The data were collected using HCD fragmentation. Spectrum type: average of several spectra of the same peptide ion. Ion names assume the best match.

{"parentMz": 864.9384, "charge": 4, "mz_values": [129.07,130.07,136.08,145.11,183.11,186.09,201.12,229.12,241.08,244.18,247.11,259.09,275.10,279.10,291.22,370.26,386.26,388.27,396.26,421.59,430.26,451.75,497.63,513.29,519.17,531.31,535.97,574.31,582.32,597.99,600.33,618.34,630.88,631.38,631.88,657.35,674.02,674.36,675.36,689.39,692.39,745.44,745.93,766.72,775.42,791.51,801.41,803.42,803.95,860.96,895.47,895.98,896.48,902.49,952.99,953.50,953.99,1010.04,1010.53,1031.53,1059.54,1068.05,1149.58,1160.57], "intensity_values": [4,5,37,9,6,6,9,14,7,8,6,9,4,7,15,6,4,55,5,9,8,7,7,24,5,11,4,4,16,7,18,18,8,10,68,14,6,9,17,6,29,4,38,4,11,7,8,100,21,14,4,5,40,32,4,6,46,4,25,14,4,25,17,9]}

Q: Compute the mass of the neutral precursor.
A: 3455.724 Da, found by subtracting 1.00728 from the m/z and multiplying the difference by 4.

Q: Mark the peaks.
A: immonium Y 136.08, whole tag 145.11, int. GQ 186.09, int. VE-CO 201.12, int. VE 229.12, int. EE-H2O 241.08, b1 244.18, int. EE 259.09, int. YD 279.10, y1 291.22, y2-H2O 370.26, y2 388.27, y4^2 396.26, y8^3 421.59, b2 430.26, b3-H2O 513.29, b3 531.31, b4-H2O 600.33, b4 618.34, y8^2 631.88, b5-H2O 657.35, b5 675.36, y10^2 745.44, a6 775.42, y4 791.51, b6 803.42, y13^2 895.98, b7 902.49, y14^2 953.50, y15^2 1010.04, b8 1031.53, b9 1160.57

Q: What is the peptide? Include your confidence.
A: (+144.10)-VWTSGQVEEYDLDADDINSRVEMK(+144.10)PK(+144.10)
Chance of being right: 0.99